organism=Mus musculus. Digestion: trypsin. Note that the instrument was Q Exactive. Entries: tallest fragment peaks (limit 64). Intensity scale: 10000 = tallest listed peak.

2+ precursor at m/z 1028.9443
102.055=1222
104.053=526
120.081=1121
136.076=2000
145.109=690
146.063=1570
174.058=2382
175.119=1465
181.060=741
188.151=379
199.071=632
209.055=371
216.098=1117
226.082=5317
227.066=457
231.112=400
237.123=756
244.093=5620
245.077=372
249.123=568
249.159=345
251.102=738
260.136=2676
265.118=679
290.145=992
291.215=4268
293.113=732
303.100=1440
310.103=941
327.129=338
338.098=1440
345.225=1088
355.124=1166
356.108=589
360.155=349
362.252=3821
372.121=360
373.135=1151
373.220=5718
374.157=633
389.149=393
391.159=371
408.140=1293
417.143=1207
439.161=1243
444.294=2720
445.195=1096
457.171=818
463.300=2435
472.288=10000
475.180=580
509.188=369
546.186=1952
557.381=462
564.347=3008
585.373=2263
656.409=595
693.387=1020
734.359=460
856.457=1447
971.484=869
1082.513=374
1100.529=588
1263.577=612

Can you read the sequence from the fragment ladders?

Precursor m/z 1028.9443 at 2+ works out to 2055.874 Da neutral mass.

y series, reading in from the C-terminus, initial value water plus a proton (19.018):
y1 291.215: +272.197 = K(+144.10)
y2 362.252: +71.037 = A
y3 463.300: +101.048 = T
y4 564.347: +101.047 = T
y5 693.387: +129.040 = E
y6 856.457: +163.070 = Y
y7 971.484: +115.027 = D
y8 1100.529: +129.045 = E
y9 1263.577: +163.048 = Y
From the end of the y ladder to the whole peptide (MH+): 793.30 = a gap (residues unknown)

b ions: N-terminus first, starting mass one proton (1.007):
b1 174.058: +173.051 = M with the terminal +42.01
b2 303.100: +129.042 = E
b3 417.143: +114.043 = N
b4 546.186: +129.043 = E

b 546.186 plus y 1263.577 differs from the neutral mass plus two protons by 248.13 = possibly F + T (order not shown)

So far the sequence reads (+42.01)-MENE<248.13>YEDYETTAK(+144.10), with masses in place of the unread parts.

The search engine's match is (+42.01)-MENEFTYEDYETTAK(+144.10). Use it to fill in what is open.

248.13 Da is FT, whose residues add up to 248.116.
Calculated mass 2055.874 Da; observed 2055.874 Da.

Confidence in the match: 99%
Marked peaks:
102.055: E immonium
104.053: M immonium
120.081: F immonium
136.076: Y immonium
145.109: intact tag
146.063: a(1)
174.058: b(1)
291.215: y(1)
303.100: b(2)
345.225: y(2)-NH3
355.124: int. ENE-H2O
362.252: y(2)
373.135: int. ENE
389.149: a(3)
391.159: int. NEF
408.140: int. YED
417.143: b(3)
463.300: y(3)
509.188: int. TYED
546.186: b(4)
564.347: y(4)
693.387: y(5)
856.457: y(6)
971.484: y(7)
1082.513: y(8)-H2O
1100.529: y(8)
1263.577: y(9)